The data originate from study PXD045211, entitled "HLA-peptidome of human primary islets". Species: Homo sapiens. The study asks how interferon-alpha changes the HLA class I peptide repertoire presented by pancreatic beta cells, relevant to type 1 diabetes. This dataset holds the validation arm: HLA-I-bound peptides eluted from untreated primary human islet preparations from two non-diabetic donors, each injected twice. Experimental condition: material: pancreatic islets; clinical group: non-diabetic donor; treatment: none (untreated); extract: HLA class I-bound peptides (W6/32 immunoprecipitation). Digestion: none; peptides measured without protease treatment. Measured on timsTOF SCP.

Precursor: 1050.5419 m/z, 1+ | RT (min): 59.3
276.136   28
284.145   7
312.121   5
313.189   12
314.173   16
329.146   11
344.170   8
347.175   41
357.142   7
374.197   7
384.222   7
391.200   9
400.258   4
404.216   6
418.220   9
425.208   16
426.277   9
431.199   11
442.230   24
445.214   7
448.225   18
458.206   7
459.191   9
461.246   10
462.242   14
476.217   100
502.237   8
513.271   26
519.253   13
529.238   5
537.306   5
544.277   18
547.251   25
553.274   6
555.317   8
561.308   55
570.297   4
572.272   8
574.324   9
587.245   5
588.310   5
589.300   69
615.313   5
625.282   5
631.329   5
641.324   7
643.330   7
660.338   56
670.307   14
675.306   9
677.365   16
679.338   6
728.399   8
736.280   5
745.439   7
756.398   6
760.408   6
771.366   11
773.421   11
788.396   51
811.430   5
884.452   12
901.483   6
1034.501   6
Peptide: FQAEIAQLM
Est. probability: 0.99
PTMs: none; Backbone bonds with an ion: 7 of 8; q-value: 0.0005; Residues the ladder does not order: F1-Q2
Identified fragments: b4 = 476.217; b5 = 589.300; b6 = 660.338; a5 = 561.308; b7 = 788.396; b3 = 347.175; b2 = 276.136; internal QAEI = 442.230; a4 = 448.225; internal AEI = 314.173; y4 = 462.242; internal IAQ = 313.189; b8-NH3 = 884.452; internal QAE = 329.146; b7-NH3 = 771.366; y3 = 391.200; b4-NH3 = 459.191; internal IAQL = 426.277; b5-NH3 = 572.272; y4-NH3 = 445.214; b4-H2O = 458.206; b8 = 901.483; a7 = 760.408